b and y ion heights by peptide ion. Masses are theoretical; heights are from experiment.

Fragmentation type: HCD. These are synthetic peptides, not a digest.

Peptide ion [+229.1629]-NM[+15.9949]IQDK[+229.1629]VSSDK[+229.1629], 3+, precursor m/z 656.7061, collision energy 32
<peaks>
[344.213]=9.4 "b1"
[376.276]=37.5 "y1"
[561.350]=100.0 "y6^2"
[578.335]=6.2 "y3"
[602.842]=12.5 "b6^2"
[604.333]=3.1 "b3"
[618.864]=9.4 "y7^2"
[652.376]=21.9 "b7^2"
[665.367]=21.9 "y4"
[682.893]=12.5 "y8^2"
[695.892]=6.2 "b8^2"
[739.435]=12.5 "y9^2"
[764.435]=9.4 "y5"
[796.921]=25.0 "b10^2"
[812.953]=3.1 "y10^2"
[847.418]=21.9 "b5"
</peaks>

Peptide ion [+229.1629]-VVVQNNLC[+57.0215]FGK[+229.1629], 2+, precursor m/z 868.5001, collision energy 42
<peaks>
[329.239]=100.0 "b1"
[376.276]=15.0 "y1"
[428.307]=75.0 "b2"
[433.297]=24.0 "y2"
[527.375]=27.0 "b3"
[580.366]=18.0 "y3"
[655.434]=13.0 "b4"
[740.396]=12.0 "y4"
[769.477]=7.0 "b5"
[853.480]=4.0 "y5"
[883.520]=6.0 "b6"
[967.523]=3.0 "y6"
[996.604]=2.0 "b7"
[1081.566]=2.0 "y7"
[1209.625]=1.0 "y8"
</peaks>

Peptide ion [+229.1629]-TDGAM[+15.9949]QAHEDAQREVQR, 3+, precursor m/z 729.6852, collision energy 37
<peaks>
[175.119]=100.0 "y1"
[303.178]=14.0 "y2"
[331.218]=18.0 "b1"
[344.198]=3.0 "y5^2"
[402.246]=35.0 "y3"
[408.228]=3.0 "y6^2"
[443.746]=90.0 "y7^2"
[446.245]=72.0 "b2"
[501.260]=19.0 "y8^2"
[503.266]=32.0 "b3"
[531.289]=28.0 "y4"
[565.781]=4.0 "y9^2"
[574.303]=81.0 "b4"
[634.311]=14.0 "y10^2"
[651.285]=4.0 "b10^2"
[669.829]=14.0 "y11^2"
[687.390]=2.0 "y5"
[721.339]=10.0 "b5"
[733.858]=10.0 "y12^2"
[815.448]=2.0 "y6"
[849.397]=8.0 "b6"
[886.485]=25.0 "y7"
[920.435]=8.0 "b7"
[1001.512]=6.0 "y8"
[1130.555]=4.0 "y9"
[1267.614]=3.0 "y10"
[1301.563]=3.0 "b10"
</peaks>

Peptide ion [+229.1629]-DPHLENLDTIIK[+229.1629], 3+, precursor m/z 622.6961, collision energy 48
<peaks>
[290.158]=43.0 "b3^2"
[345.197]=100.0 "b1"
[346.700]=7.0 "b4^2"
[376.276]=32.0 "y1"
[411.221]=6.0 "b5^2"
[442.250]=23.0 "b2"
[468.243]=4.0 "b6^2"
[489.360]=21.0 "y2"
[579.309]=25.0 "b3"
[602.444]=4.0 "y3"
[692.393]=2.0 "b4"
[703.492]=3.0 "y4"
[818.518]=2.0 "y5"
[821.435]=1.0 "b5"
</peaks>

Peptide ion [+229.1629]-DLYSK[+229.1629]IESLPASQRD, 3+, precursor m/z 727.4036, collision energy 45
<peaks>
[134.045]=1.0 "y1"
[290.146]=9.0 "y2"
[337.167]=1.0 "y6^2"
[345.197]=100.0 "b1"
[418.204]=6.0 "y3"
[458.281]=37.0 "b2"
[505.237]=9.0 "y4"
[533.321]=35.0 "b5^2"
[576.274]=5.0 "y5"
[589.863]=12.0 "b6^2"
[621.345]=22.0 "b3"
[654.384]=34.0 "b7^2"
[673.326]=28.0 "y6"
[697.900]=24.0 "b8^2"
[708.377]=12.0 "b4"
[754.442]=6.0 "b9^2"
[780.433]=3.0 "y12^2"
[786.410]=6.0 "y7"
[873.442]=14.0 "y8"
[1002.485]=9.0 "y9"
[1115.569]=7.0 "y10"
</peaks>

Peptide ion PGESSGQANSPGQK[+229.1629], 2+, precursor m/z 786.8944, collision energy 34
<peaks>
[155.081]=8.0 "b2"
[284.124]=24.0 "b3"
[371.156]=15.0 "b4"
[376.276]=20.0 "y1"
[458.188]=6.0 "b5"
[504.334]=5.0 "y2"
[515.210]=3.0 "b6"
[561.356]=7.0 "y3"
[643.268]=14.0 "b7"
[658.409]=100.0 "y4"
[714.305]=12.0 "b8"
[745.441]=43.0 "y5"
[828.348]=9.0 "b9"
[859.484]=36.0 "y6"
[915.380]=10.0 "b10"
[930.521]=31.0 "y7"
[1058.579]=4.0 "y8"
[1115.601]=11.0 "y9"
[1202.633]=5.0 "y10"
[1289.665]=2.0 "y11"
</peaks>

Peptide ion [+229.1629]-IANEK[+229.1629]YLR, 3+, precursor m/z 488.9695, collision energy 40
<peaks>
[175.119]=100.0 "y1"
[288.203]=8.0 "y2"
[343.254]=30.0 "b1"
[404.766]=9.0 "y4^2"
[414.291]=18.0 "b2"
[451.266]=10.0 "y3"
[469.287]=5.0 "y5^2"
[507.821]=59.0 "b5^2"
[526.309]=8.0 "y6^2"
[528.334]=28.0 "b3"
[561.827]=23.0 "y7^2"
[589.353]=26.0 "b6^2"
[657.377]=20.0 "b4"
[1051.610]=4.0 "y6"
[1122.647]=8.0 "y7"
</peaks>

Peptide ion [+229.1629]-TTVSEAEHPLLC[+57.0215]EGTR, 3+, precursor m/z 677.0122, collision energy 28
<peaks>
[175.119]=3.0 "y1"
[331.218]=1.0 "b1"
[333.188]=8.0 "y3"
[432.266]=1.0 "b2"
[462.231]=1.0 "y4"
[473.245]=33.0 "y8^2"
[531.334]=4.0 "b3"
[541.774]=20.0 "y9^2"
[542.777]=72.0 "b8^2"
[591.304]=6.0 "b9^2"
[618.366]=4.0 "b4"
[622.261]=11.0 "y5"
[641.814]=7.0 "y11^2"
[647.846]=9.0 "b10^2"
[704.388]=8.0 "b11^2"
[735.345]=15.0 "y6"
[747.409]=16.0 "b5"
[784.403]=3.0 "b12^2"
[818.446]=13.0 "b6"
[848.429]=10.0 "y7"
[848.924]=5.0 "b13^2"
[849.909]=4.0 "y15^2"
[927.959]=2.0 "b15^2"
[945.482]=100.0 "y8"
[947.488]=77.0 "b7"
[1082.541]=6.0 "y9"
[1084.547]=10.0 "b8"
</peaks>

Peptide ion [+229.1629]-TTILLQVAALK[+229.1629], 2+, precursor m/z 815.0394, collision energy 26
<peaks>
[331.218]=33.0 "b1"
[376.276]=99.0 "y1"
[432.266]=25.0 "b2"
[489.360]=54.0 "y2"
[545.350]=66.0 "b3"
[560.397]=66.0 "y3"
[631.434]=100.0 "y4"
[658.434]=81.0 "b4"
[730.502]=60.0 "y5"
[771.518]=90.0 "b5"
[858.561]=85.0 "y6"
[899.576]=63.0 "b6"
[971.645]=68.0 "y7"
[998.645]=67.0 "b7"
[1069.682]=43.0 "b8"
[1084.729]=53.0 "y8"
[1140.719]=33.0 "b9"
[1197.813]=13.0 "y9"
[1253.803]=36.0 "b10"
[1298.861]=23.0 "y10"
</peaks>